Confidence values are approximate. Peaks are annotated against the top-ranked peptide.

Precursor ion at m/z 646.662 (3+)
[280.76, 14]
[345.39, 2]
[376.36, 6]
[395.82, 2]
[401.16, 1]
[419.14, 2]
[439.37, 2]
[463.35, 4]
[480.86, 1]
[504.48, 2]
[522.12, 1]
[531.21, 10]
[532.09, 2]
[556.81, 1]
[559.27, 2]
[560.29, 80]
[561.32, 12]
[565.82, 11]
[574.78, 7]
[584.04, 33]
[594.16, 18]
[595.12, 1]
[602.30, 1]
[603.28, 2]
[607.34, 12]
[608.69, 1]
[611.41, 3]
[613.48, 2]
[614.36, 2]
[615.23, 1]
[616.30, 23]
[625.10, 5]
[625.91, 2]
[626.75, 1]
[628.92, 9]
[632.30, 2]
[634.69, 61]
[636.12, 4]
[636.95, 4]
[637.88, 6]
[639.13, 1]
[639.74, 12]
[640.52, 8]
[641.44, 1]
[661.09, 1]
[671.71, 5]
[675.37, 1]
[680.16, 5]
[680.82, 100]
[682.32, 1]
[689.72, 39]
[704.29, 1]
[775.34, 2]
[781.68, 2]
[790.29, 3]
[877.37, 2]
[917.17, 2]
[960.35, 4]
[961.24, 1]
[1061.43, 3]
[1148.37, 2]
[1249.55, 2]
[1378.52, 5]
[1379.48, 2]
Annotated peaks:
280.76	y3^2
376.36	y1
463.35	y2
531.21	b8^2
560.29	y3
561.32	y3 M+1
565.82	b9-H2O^2
574.78	b9^2
616.30	b10-H2O^2
680.82	b11-H2O^2
689.72	b11^2
790.29	y5
877.37	y6
960.35	b7
961.24	b7 M+1
1061.43	b8
1249.55	b10
1378.52	b11
1379.48	b11 M+1
Proposed peptides:
  (+229.16)-TDEEAGQTSTEPSK(+229.16) (99%)
Modifications: a TMT 6/10/11-plex tag on the N-terminus and a TMT 6/10/11-plex tag on K14; Molecular formula: C74[13C]8H134N18[15N]2O33; Backbone bonds with an ion: 7 of 13; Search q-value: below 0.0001

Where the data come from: The analysed material came from Mus musculus. Proteins were cut into peptides with trypsin. Fragmentation was carried out by CID. MS2 resolution: low (0.5 m/z tolerance).